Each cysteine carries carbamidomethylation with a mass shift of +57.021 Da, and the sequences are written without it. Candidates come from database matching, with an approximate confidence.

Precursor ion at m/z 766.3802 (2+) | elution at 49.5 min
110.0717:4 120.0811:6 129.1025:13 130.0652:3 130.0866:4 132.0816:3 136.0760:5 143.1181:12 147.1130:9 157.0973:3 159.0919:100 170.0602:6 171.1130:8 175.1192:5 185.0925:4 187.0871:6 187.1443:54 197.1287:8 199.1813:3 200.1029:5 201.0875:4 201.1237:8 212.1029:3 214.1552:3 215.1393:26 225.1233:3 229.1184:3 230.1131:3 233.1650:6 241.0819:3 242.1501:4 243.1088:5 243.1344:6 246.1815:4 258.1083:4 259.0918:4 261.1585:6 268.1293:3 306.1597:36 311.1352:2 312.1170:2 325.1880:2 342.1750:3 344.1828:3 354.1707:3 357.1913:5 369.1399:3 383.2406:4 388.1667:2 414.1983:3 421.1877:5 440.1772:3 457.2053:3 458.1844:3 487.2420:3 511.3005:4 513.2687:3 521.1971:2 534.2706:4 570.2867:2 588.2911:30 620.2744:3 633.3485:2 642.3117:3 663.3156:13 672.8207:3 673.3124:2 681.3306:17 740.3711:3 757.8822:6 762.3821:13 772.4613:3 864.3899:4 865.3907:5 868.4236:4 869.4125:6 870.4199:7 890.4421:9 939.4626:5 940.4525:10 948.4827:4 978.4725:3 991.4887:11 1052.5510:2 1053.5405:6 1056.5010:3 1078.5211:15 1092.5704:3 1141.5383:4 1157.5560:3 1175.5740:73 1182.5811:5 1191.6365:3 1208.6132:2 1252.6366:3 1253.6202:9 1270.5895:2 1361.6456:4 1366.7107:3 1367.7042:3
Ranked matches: {"AVWPSTQVEIDMR": "99%"}
Modifications: none
Calculated monoisotopic mass: 1530.7501 Da
Explained intensity: 57%
Backbone bonds with an ion: 11 of 12
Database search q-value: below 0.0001
Protein: Photorhabdus luminescens subsp. laumondii TTO1 complete genome segment 14/17 (plu3970, Q7N0C1)
Taxon: Photorhabdus laumondii
Order not fixed by the main ion series: A1-V2
Identified fragments: 159.0919 [imm(W)], 1175.5740 [y10+], 306.1597 [y2+], 588.2911 [y10++], 215.1393 [internal EI-CO], 681.3306 [y11++], 1078.5211 [y9+], 663.3156 [y5+], 762.3821 [y6+], 143.1181 [a2+], 991.4887 [y8+], 890.4421 [y7+], 201.1237 [internal VE-CO], 171.1130 [b2+], 243.1344 [internal EI], 175.1192 [y1+], 421.1877 [y3+], 357.1913 [b3+], 534.2706 [y4+], 185.0925 [internal PS], 1361.6456 [y11+], 229.1184 [internal VE], 414.1983 [internal PSTQ], 225.1233 [internal EI-H2O], 157.0973 [internal PS-CO], 1157.5560 [y10-H2O+], 513.2687 [internal PSTQV], 487.2420 [y8-H2O++], 212.1029 [internal TQ-H2O], 642.3117 [internal PSTQVE], 672.8207 [y11-NH3++], 230.1131 [internal TQ], 673.3124 [y11-NH3++ M+1]

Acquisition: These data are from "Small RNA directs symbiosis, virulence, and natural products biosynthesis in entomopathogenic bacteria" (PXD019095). Sample source (organism): Photorhabdus laumondii. Protease used: trypsin. Run on Q Exactive.